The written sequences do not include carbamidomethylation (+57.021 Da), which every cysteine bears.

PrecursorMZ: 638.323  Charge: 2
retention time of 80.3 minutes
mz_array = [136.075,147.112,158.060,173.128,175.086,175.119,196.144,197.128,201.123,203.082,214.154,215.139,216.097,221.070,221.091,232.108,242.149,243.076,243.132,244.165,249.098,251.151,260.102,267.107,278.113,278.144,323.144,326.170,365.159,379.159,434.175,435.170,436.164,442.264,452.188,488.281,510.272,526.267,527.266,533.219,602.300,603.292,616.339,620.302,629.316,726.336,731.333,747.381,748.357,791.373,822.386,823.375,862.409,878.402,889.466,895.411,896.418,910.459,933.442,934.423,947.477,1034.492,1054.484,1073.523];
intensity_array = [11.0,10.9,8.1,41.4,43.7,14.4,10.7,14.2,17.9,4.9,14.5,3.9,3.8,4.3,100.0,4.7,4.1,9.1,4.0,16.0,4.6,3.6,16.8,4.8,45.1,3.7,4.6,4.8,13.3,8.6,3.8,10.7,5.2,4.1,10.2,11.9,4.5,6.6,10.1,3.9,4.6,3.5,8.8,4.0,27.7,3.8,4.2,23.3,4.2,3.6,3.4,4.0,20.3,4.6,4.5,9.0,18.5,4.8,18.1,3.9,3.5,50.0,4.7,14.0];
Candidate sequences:
1) QLTADMQALER, 99%
Formula: C52H90N16O19S | Bonds covered: 7 of 10 | Protein match: KN motif and ankyrin repeat domains 1 (Kank1, E9Q238) | Residues: 369-379 | Organism: Mus musculus | Residues whose order the peaks leave open: Q1-L2, A8-E10
Peak annotations: y9 (1034.492) | prec-H2O++ (629.316) | y6 (747.381) | y7 (862.409) | y8 (933.442) | a2 (214.154) | y1 (175.119) | y4 (488.281) | y5 (616.339) | b3-NH3 (326.170) | b2 (242.149)

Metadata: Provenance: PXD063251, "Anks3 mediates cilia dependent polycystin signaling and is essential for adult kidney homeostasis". Species of origin: Mus musculus. The proteins underwent trypsin digestion. Spectra were acquired on Q Exactive Plus.